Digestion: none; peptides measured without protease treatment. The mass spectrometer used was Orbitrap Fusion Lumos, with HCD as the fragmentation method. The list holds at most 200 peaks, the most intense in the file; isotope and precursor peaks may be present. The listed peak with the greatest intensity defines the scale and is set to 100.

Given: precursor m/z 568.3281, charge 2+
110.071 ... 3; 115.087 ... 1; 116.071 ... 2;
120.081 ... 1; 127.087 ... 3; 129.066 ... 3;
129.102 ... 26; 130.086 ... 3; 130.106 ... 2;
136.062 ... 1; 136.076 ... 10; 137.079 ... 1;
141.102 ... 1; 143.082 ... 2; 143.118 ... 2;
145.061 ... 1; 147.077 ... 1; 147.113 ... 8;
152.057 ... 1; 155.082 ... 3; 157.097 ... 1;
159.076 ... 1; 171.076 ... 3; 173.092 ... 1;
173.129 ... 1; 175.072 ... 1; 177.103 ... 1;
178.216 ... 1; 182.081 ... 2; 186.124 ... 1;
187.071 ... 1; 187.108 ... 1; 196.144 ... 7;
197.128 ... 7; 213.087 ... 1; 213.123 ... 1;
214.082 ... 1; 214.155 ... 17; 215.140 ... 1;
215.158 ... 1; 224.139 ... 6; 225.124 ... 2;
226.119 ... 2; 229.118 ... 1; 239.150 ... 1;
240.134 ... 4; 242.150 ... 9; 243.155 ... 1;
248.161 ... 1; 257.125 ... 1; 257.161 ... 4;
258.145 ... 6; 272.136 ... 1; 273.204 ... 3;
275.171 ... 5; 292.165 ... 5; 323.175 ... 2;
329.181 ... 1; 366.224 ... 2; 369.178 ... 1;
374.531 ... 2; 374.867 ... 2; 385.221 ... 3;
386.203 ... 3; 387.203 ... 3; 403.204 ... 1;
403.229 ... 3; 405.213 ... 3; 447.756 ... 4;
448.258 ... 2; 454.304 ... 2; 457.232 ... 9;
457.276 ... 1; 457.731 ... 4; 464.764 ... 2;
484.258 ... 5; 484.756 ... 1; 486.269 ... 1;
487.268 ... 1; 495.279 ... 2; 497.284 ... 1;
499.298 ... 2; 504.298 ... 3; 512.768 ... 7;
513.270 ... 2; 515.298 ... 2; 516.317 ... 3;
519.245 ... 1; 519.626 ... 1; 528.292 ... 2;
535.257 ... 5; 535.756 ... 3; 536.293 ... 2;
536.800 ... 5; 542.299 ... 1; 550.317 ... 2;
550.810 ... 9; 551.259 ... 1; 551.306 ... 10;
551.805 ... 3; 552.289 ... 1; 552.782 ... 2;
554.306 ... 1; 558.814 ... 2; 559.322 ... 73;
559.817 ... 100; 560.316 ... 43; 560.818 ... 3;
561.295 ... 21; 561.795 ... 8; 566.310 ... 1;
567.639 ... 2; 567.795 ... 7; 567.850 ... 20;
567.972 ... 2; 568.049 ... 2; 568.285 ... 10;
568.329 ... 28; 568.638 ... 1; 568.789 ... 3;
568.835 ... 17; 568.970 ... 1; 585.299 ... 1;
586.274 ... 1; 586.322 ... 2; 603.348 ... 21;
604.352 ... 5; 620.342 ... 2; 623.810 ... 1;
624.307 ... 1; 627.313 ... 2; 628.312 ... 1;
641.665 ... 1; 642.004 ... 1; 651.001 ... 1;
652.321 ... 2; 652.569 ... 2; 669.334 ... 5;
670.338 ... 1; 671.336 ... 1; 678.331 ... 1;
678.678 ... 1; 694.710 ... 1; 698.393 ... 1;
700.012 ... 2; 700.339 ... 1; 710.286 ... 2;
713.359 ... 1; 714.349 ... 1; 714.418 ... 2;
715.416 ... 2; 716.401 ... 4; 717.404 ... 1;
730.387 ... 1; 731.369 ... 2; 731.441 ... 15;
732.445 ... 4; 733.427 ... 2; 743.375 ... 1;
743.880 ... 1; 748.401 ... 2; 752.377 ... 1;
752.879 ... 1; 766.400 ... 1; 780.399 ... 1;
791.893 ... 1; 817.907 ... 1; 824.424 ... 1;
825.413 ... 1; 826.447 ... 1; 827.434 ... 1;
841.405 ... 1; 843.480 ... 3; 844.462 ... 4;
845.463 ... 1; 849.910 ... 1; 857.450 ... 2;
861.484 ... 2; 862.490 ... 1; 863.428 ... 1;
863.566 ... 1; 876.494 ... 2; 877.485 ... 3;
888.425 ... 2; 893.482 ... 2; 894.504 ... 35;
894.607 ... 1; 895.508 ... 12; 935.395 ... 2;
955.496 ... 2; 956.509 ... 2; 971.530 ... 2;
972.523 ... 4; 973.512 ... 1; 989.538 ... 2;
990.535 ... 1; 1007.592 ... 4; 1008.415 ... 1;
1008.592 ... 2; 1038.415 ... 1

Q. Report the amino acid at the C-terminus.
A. Lysine, written K.

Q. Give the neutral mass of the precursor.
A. Taking the proton mass 1.00728 off the m/z and then multiplying by 2 gives 1134.642 Da.

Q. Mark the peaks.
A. 147.11 is y1+ +K | 275.17 is y2+ +Q | 403.23 is y3+ +Q | 516.32 is y4+ +L | 603.35 is y5+ +S | 731.44 is y6+ +K | 366.22 is y6++ | 894.50 is y7+ +Y | 447.76 is y7++ | 1007.59 is y8+ +L | 504.30 is y8++ | 242.15 is b2+ +QL | 405.21 is b3+ +Y | 620.34 is b5+ +KS | 733.43 is b6+ +L | 861.48 is b7+ +Q | 989.54 is b8+ +Q | 495.28 is b8++ | 129.10 is y1-H2O+ | 130.09 is y1-NH3+ | 257.16 is y2-H2O+ | 258.15 is y2-NH3+ | 385.22 is y3-H2O+ | 386.20 is y3-NH3+ | 586.32 is y5-NH3+ | 714.42 is y6-NH3+ | 876.49 is y7-H2O+ | 877.49 is y7-NH3+ | 224.14 is b2-H2O+ | 225.12 is b2-NH3+ | 387.20 is b3-H2O+ | 515.30 is b4-H2O+ | 715.42 is b6-H2O+ | 716.40 is b6-NH3+ | 843.48 is b7-H2O+ | 844.46 is b7-NH3+ | 971.53 is b8-H2O+ | 972.52 is b8-NH3+ | 486.27 is b8-H2O++ | 214.16 is a2+ | 559.32 is p-H2O++ | 559.82 is p-NH3++ | 568.33 is p++ | 257.13 is int(QQ) | 292.17 is int(YK) | 329.18 is int(SLQ) | 457.28 is int(KSLQ) | 136.08 is Y immonium | 130.11 is y1-H2O+ isotope | 137.08 is Y immonium isotope | 215.16 is a2+ isotope | 243.16 is b2+ isotope | 448.26 is y7++ isotope | 560.32 is p-NH3++ isotope | 560.82 is p-NH3++ 2nd isotope | 568.84 is p++ isotope | 604.35 is y5+ isotope | 717.40 is b6-NH3+ isotope | 732.45 is y6+ isotope | 845.46 is b7-NH3+ isotope | 862.49 is b7+ isotope | 895.51 is y7+ isotope | 990.54 is b8+ isotope | 1008.59 is y8+ isotope

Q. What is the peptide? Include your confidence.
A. QLYKSLQQK
Confidence: 99%
Could also be: none close